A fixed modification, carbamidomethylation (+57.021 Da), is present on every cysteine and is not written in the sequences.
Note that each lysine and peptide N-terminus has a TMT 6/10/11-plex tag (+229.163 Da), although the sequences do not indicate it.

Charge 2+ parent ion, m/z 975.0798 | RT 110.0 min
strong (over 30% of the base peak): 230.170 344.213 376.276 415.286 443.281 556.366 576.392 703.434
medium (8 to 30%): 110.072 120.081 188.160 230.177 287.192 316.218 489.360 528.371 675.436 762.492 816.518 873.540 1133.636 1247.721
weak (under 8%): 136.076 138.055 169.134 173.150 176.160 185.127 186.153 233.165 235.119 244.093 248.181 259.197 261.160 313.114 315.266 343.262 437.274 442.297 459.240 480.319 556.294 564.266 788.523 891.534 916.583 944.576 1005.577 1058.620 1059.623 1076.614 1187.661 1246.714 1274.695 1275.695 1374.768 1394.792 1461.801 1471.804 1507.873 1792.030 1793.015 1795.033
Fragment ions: 120.081 -> imm F, 230.170 -> intact tag, 233.165 -> int(LF-CO), 244.093 -> int(NE), 259.197 -> a1, 261.160 -> int(LF), 287.192 -> b1, 316.218 -> a2, 344.213 -> b2, 376.276 -> y1, 415.286 -> a3, 443.281 -> b3, 489.360 -> y2, 528.371 -> a4, 556.366 -> b4, 576.392 -> y3, 675.436 -> a5, 703.434 -> b5, 762.492 -> y5, 788.523 -> a6, 816.518 -> b6, 873.540 -> b7, 891.534 -> y6, 916.583 -> a8, 944.576 -> b8, 1005.577 -> y7, 1058.620 -> b9, 1059.623 -> b9 isotope, 1076.614 -> y8, 1133.636 -> y9, 1187.661 -> b10, 1246.714 -> y10, 1247.721 -> y10 isotope, 1274.695 -> b11, 1275.695 -> b11 isotope
Ranked matches:
* GGVLFIGANESVSLK: 0.99
Modifications: only the fixed ones; Formula: C83[13C]8H151N19[15N]2O25; Mass error: +2.6 ppm; Bonds covered: 14 of 14; Species: Homo sapiens; Order not shown by the fragments: none

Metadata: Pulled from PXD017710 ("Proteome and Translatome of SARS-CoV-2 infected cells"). Species of origin: Homo sapiens. Conditions of this sample: run type: fraction series; material: cells; fraction: 7. The protein sample was treated with trypsin for digestion. Fragmentation was carried out by HCD, with Q Exactive HF as the instrument.